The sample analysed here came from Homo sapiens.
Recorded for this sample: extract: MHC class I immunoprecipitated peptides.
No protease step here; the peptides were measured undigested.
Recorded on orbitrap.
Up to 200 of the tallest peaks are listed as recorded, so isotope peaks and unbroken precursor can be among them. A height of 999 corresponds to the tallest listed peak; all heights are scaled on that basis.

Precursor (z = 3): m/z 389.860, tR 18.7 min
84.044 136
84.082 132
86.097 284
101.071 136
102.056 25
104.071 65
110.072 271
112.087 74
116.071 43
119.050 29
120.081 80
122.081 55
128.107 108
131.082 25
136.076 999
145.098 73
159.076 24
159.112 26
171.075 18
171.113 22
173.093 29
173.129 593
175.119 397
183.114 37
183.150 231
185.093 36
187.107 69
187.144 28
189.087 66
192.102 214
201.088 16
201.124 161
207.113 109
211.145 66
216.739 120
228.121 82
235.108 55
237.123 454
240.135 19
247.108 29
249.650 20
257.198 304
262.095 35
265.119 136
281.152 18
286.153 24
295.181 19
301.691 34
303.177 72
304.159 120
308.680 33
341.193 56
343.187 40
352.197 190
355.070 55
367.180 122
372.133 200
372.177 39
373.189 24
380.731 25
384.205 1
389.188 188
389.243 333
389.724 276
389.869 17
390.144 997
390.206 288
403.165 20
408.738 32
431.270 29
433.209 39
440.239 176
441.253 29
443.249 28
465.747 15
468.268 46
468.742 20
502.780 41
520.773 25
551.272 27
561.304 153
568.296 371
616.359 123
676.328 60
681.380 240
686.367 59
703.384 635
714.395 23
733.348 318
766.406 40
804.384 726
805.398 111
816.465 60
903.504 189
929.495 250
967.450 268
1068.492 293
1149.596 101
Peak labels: 136.076 immonium Y | 804.384 y7 | 173.129 a2 | 175.119 y1 | 733.348 y6 | 1068.492 y9 | 967.450 y8 | 201.124 b2 | 561.304 y4 | 84.044 immonium E-18 | 84.082 immonium K-17 | 367.180 y6^2+ | 304.159 y2 | 112.087 immonium R-17 | 676.328 y5 | 433.209 y3 | 183.114 b2-18 | 102.056 immonium E | 286.153 y2-18 | 281.152 y4^2+
First choice: VTYAGDKEER [99%]
Cleavages seen: 9 of 9; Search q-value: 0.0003